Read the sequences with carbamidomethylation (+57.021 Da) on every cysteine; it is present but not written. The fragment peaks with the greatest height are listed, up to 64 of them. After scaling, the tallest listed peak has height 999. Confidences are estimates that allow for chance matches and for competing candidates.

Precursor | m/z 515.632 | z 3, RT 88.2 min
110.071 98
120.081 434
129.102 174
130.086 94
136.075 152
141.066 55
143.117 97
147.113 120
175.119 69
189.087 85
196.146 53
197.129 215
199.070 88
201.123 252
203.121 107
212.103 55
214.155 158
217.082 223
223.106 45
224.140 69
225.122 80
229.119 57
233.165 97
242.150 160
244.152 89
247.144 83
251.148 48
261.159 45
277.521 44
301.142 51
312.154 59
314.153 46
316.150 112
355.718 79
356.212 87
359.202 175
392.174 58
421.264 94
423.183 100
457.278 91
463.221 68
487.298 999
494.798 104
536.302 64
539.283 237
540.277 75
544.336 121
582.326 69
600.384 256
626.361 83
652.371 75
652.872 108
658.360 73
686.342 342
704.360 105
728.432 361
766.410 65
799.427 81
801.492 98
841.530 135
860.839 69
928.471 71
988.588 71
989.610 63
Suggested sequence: QLSEVFIQLPSRK
Certainty: 0.99
Not ruled out: n/a
Molecular formula: C70H117N19O20
Calculated mass: 1543.8722 Da
Matched peaks:
110.071 98 none
120.081 434 immonium F
129.102 174 y1-H2O
130.086 94 y1-NH3
136.075 152 none
141.066 55 none
143.117 97 none
147.113 120 y1
175.119 69 none
189.087 85 int SE-CO
196.146 53 none
197.129 215 none
199.070 88 int SE-H2O
201.123 252 int LS
203.121 107 none
212.103 55 none
214.155 158 a2
217.082 223 int SE
223.106 45 none
224.140 69 b2-H2O
225.122 80 b2-NH3
229.119 57 int EV
233.165 97 int FI-CO
242.150 160 b2
244.152 89 y4 2+
247.144 83 int VF
251.148 48 none
261.159 45 int FI
277.521 44 none
301.142 51 none
312.154 59 b3-NH3
314.153 46 none
316.150 112 int SEV
355.718 79 y6-H2O 2+
356.212 87 y6-NH3 2+
359.202 175 none
392.174 58 none
421.264 94 y7 2+
423.183 100 none
457.278 91 none
463.221 68 int SEVF
487.298 999 y4
494.798 104 y8 2+
536.302 64 none
539.283 237 b5-H2O
540.277 75 b5-NH3
544.336 121 y9 2+
582.326 69 none
600.384 256 y5
626.361 83 none
652.371 75 y11 2+
652.872 108 y11 2+ isotope
658.360 73 none
686.342 342 b6-H2O
704.360 105 b6
728.432 361 y6
766.410 65 none
799.427 81 b7-H2O
801.492 98 none
841.530 135 y7
860.839 69 none
928.471 71 b8-NH3
988.588 71 y8
989.610 63 none

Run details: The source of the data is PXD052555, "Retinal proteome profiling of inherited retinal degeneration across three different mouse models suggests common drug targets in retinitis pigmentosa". This one is from Mus musculus. Retinal proteomes of inherited retinal degeneration mouse models were compared with age- and sex-matched wild-type mice to find shared disease pathways and possible drug targets in retinitis pigmentosa. This set holds the rd10 cohort reared in darkness to postnatal day 28, then moved to cyclic light and sampled at postnatal day 38, with 6 rd10 and 6 wild-type retinas analysed by data-dependent acquisition. Protease for the digest: trypsin. Setup: Q Exactive, HCD.